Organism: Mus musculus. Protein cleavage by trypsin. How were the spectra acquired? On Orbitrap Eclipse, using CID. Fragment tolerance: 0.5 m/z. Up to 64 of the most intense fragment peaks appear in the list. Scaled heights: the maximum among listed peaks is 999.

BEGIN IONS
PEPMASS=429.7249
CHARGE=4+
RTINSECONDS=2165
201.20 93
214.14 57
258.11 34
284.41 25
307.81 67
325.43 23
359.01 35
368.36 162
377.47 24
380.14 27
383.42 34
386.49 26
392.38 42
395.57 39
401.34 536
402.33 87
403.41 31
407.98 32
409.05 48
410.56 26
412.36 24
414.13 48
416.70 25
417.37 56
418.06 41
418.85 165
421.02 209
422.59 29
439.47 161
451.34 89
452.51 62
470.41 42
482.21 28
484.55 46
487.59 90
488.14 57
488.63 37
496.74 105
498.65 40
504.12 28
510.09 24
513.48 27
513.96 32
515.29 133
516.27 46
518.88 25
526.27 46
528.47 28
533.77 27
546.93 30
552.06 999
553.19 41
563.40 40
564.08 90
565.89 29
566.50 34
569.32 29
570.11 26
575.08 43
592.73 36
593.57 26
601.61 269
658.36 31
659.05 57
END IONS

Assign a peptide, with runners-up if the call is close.
(tmtpro)-AFHNEAQVNPER
Est. probability: 95%

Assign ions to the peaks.
201.20 [y3²⁺] | 401.34 [y3] | 402.33 [y3 M+1] | 487.59 [b6²⁺] | 515.29 [y4] | 516.27 [y4 M+1] | 552.06 [b7²⁺] | 601.61 [b8²⁺]